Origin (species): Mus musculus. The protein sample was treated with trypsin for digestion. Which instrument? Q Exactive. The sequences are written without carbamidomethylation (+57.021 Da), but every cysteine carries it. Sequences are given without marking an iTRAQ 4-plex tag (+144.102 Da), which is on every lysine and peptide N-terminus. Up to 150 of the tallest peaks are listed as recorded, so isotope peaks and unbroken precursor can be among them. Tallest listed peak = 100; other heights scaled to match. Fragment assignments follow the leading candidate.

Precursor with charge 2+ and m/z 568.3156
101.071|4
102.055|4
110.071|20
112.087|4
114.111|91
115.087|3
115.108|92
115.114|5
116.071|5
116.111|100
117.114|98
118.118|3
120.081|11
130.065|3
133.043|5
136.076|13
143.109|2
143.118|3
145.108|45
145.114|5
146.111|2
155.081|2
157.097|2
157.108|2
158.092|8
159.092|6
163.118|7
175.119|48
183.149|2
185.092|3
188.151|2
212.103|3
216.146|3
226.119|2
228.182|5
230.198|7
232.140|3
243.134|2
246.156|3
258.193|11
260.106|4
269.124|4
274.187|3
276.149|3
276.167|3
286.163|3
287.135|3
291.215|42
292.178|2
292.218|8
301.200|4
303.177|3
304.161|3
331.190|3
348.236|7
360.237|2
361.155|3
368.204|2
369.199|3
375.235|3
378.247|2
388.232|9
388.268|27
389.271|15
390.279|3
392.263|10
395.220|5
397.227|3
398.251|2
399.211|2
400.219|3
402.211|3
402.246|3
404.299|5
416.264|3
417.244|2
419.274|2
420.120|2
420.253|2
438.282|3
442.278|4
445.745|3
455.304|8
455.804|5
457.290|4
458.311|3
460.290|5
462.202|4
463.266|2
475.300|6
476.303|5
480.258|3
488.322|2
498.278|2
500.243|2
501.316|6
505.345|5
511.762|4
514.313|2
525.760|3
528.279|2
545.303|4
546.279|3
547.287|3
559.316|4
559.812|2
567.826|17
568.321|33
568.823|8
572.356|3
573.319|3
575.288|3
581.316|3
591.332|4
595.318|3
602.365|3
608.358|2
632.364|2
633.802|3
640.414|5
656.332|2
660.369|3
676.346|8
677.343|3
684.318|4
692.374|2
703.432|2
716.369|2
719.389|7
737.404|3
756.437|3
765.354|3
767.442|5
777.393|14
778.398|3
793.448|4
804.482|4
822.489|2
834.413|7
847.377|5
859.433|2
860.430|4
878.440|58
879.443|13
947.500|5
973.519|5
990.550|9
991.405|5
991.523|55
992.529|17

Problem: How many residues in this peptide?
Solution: The peptide is 8 residues long.

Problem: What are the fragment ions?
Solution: 175.119 y(1), 304.161 y(2), 417.244 y(3), 545.303 y(4), 676.346 y(5), 777.393 y(6), 878.440 y(7), 258.193 b(1), 460.290 b(3), 591.332 b(4), 719.389 b(5), 157.108 y(1)-H2O, 158.092 y(1)-NH3, 287.135 y(2)-NH3, 400.219 y(3)-NH3, 528.279 y(4)-NH3, 860.430 y(7)-H2O, 442.278 b(3)-H2O, 573.319 b(4)-H2O, 230.198 a(1), 559.316 p-H2O++, 568.321 p++, 361.155 int TMQ, 462.202 int TTMQ, 101.071 Q immonium, 102.055 E immonium, 112.087 R-NH3 immonium, 145.108 tag ion, 114.111 reporter, 115.108 reporter, 115.114 reporter, 116.111 reporter, 117.114 reporter, 118.118 reporter iso1, 146.111 tag ion iso1, 568.823 p++ iso1, 677.343 y(5) iso1, 778.398 y(6) iso1, 879.443 y(7) iso1

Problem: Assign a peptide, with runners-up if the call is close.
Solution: {"ITTMQLER": "99%"}

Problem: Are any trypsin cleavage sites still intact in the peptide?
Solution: It has none.

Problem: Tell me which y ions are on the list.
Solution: y1, y2, y3, y4, y5, y6 and y7.

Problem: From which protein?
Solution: Eukaryotic translation initiation factor 3 subunit A (Eif3a, P23116), residues 733 to 740.

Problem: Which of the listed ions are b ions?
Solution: b1, b3, b4 and b5.